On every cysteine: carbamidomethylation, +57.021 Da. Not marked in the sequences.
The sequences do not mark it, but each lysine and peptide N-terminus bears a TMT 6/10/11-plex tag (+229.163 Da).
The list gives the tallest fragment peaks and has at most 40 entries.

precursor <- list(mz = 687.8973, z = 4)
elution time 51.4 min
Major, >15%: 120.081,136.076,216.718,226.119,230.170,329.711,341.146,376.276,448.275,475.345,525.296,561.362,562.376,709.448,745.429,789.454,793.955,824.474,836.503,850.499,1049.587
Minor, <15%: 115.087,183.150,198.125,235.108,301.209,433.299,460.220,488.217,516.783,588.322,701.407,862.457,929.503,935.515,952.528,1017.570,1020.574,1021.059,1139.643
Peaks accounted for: 376.276 is y1; 475.345 is y2; 562.376 is y3; 709.448 is y4; 824.474 is y5; 952.528 is y6; 1049.587 is y7; 525.296 is y7^2; 301.209 is b1; 448.275 is b2; 561.362 is b3; 789.454 is b5; 1017.570 is b7; 745.429 is b9^2; 793.955 is b10^2; 850.499 is b11^2; 1020.574 is b14^2; 935.515 is y6-17; 516.783 is y7-17^2; 198.125 is internal-PQ-28; 226.119 is internal-PQ; 235.108 is internal-FS; 341.146 is internal-PQD; 488.217 is internal-PQDF; 588.322 is internal-DKD; 701.407 is internal-LDKD; 929.503 is internal-PMLDKD; 120.081 is imm F; 230.170 is cleaved tag
Shortlist: {"AFLPMLDKDPLPQDFSVK": "almost certain"}
Chemical formula: C120[13C]12H209N24[15N]3O33S
Matched intensity: 85%
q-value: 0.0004
Organism: Rattus norvegicus
Precursor neutral mass: 2747.560 Da

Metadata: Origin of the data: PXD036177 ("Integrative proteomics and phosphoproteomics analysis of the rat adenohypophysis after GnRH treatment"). The sample was sourced from Rattus norvegicus. Sample details: material: adenohypophysis; multiplexed conditions: negative control and GnRH (gonadorelin) treated. The proteins were cleaved with trypsin. The fragmentation method was HCD, and the measurements were made on Q Exactive HF.